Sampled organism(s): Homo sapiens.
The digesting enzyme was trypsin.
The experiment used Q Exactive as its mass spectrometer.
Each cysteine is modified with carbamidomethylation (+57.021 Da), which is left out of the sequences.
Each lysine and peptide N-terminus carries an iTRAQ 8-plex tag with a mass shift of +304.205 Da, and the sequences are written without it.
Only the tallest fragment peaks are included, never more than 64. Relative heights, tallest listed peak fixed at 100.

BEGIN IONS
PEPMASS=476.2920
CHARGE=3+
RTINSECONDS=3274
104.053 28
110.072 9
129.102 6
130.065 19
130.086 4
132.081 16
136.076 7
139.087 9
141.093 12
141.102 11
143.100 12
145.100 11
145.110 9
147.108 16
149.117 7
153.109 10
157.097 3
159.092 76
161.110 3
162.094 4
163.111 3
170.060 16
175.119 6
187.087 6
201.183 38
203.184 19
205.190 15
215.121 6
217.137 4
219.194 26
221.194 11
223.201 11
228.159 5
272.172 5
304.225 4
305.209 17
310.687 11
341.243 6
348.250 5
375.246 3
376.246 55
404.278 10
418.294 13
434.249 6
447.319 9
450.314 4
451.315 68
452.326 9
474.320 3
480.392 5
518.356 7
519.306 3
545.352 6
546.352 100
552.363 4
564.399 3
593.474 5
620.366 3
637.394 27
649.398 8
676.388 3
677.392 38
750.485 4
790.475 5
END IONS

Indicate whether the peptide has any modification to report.
Nope.

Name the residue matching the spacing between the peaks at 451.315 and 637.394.
The distance between the peaks is 186.079, which fits the residue mass of tryptophan (W), 186.079.

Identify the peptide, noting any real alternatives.
AVAMLWK
ID confidence: 0.95
Alternatives: nothing close

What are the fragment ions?
imm. M 104.053, imm. W 159.092, intact tag 305.209, y2-17^2 310.687, a1 348.250, b1 376.246, a2 447.319, y1 451.315, a3 518.356, b3 546.352, y2-17 620.366, y2 637.394, a4 649.398, b4 677.392, b5 790.475

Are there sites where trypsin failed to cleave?
Missed sites: 0.